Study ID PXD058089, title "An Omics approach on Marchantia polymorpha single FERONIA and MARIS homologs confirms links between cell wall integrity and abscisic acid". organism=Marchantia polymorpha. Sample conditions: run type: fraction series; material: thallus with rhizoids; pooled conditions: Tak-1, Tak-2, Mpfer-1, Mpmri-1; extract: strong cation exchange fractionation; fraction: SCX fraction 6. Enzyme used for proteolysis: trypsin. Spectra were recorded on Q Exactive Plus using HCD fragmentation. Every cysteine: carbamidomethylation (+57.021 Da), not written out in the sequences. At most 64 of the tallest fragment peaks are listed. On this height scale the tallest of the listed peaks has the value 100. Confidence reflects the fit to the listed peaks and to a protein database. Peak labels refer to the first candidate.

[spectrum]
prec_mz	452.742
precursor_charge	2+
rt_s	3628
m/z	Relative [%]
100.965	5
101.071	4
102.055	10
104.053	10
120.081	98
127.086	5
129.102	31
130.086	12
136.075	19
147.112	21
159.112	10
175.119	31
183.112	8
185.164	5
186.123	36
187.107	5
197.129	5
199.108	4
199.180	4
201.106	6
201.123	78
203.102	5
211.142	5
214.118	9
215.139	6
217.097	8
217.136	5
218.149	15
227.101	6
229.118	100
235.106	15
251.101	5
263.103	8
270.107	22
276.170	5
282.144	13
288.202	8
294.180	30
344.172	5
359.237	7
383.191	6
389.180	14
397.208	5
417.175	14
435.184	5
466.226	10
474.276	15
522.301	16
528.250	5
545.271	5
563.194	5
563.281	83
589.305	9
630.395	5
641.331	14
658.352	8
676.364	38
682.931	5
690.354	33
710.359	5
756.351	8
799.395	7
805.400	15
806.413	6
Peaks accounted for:
| m/z | ion |
|---|---|
| 147.112 | y1 +K |
| 294.180 | y2 +F |
| 466.226 | y4 +GD |
| 563.281 | y5 +P |
| 282.144 | y5 2+ |
| 676.364 | y6 +L |
| 805.400 | y7 +E |
| 229.118 | b2 +VE |
| 129.102 | y1-H2O |
| 130.086 | y1-NH3 |
| 276.170 | y2-H2O |
| 545.271 | y5-H2O |
| 658.352 | y6-H2O |
| 201.123 | a2 |
| 211.142 | internal-LP |
| 235.106 | internal-DF-CO |
| 263.103 | internal-DF |
| 270.107 | internal-PGD |
| 383.191 | internal-LPGD |
| 397.208 | internal-ELPG |
| 417.175 | internal-PGDF |
| 102.055 | imm. E |
| 120.081 | imm. F |
Rank 1: VELPGDFK
Confidence: 0.99
Alternatives: n/a
Theoretical neutral mass: 903.4702 Da
Matched intensity: 62%
Taxon: Marchantia polymorpha
Measured neutral mass: 903.469 Da
Stretches of unproven order: G5-D6